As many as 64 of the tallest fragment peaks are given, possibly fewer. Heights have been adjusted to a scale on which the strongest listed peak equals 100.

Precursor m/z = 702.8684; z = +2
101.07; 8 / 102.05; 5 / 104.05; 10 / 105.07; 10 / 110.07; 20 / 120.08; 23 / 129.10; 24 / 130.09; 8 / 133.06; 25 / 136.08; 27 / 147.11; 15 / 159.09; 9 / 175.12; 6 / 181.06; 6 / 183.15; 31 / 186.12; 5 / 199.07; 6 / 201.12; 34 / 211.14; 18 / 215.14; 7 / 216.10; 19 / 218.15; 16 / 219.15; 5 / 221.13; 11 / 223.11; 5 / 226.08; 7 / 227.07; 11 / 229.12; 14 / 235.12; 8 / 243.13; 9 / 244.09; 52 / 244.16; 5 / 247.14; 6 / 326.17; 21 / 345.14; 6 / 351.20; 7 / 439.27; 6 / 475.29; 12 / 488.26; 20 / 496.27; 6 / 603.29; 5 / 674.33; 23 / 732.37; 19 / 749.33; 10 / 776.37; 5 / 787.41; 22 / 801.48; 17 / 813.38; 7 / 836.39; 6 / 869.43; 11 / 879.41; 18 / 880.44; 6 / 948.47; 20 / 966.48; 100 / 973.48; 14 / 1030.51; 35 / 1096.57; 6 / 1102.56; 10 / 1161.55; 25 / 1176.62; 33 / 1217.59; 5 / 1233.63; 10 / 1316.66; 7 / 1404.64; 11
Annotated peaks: 147.11 (y1); 218.15 (y2); 732.37 (y7); 869.43 (y8); 966.48 (y9); 1176.62 (y11); 229.12 (b2); 326.17 (b3); 973.48 (b9); 129.10 (y1-18); 130.09 (y1-17); 948.47 (y9-18); 201.12 (a2); 110.07 (Imm-H); 159.09 (Imm-W)
Ranked matches:
- DIPIPHGWGVDAK (prob. 99%)
Chemical formula: C65H97N17O18; Precursor error: +1.8 ppm; Matched intensity: 37%; Bonds covered: 8 of 12; Species: Nematostella vectensis; Stretches of unproven order: D1-I2, G7-G9, V10-D11

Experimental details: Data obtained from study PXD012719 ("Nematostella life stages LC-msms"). The sample comes from Nematostella vectensis. The proteins were cleaved with trypsin. Data acquired on Q Exactive. Note that fragments of known charge are reported as if singly charged.